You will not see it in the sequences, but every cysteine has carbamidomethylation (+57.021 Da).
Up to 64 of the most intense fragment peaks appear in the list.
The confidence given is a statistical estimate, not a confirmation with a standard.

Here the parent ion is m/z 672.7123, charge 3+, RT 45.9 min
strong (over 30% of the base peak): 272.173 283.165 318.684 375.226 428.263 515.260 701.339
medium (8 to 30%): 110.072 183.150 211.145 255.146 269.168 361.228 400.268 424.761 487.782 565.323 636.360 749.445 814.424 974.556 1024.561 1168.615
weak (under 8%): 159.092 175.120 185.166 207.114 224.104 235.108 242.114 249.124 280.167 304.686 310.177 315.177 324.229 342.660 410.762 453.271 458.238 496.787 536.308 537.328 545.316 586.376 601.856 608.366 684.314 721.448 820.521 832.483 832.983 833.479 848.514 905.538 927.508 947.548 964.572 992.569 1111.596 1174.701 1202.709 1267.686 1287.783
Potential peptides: {"RASLHALVGSPIIWGGEPR": "99%"}
Molecular formula: C91H146N28O24
Calculated mass: 2015.1065 Da
Neutral mass: 2015.115 Da
Order not shown by the fragments: R1-S3, G16-E17
Identified fragments: Imm-H 110.072 | Imm-W 159.092 | y1+ 175.120 | int(PI-CO) 183.150 | int(PI) 211.145 | int(GSP-H2O) 224.104 | int(GSP) 242.114 | y2-NH3+ 255.146 | y2+ 272.173 | b5++ 283.165 | b3+ 315.177 | b6++ 318.684 | int(PII) 324.229 | y6-NH3++ 342.660 | b7++ 375.226 | a4+ 400.268 | b8++ 424.761 | b4+ 428.263 | b9++ 453.271 | y4+ 458.238 | b10-H2O++ 487.782 | b10++ 496.787 | y5+ 515.260 | b11-H2O++ 536.308 | a5+ 537.328 | b11++ 545.316 | b5+ 565.323 | b12++ 601.856 | a6+ 608.366 | b6+ 636.360 | y6-NH3+ 684.314 | y6+ 701.339 | a7+ 721.448 | b7+ 749.445 | y7+ 814.424 | a8+ 820.521 | b8+ 848.514 | b9+ 905.538 | y8+ 927.508 | a10+ 964.572 | b10-H2O+ 974.556 | b10+ 992.569 | y9+ 1024.561 | y10+ 1111.596 | y11+ 1168.615 | b12+ 1202.709 | y12+ 1267.686

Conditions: Sample source (organism): Homo sapiens. Fragment ions were generated by HCD.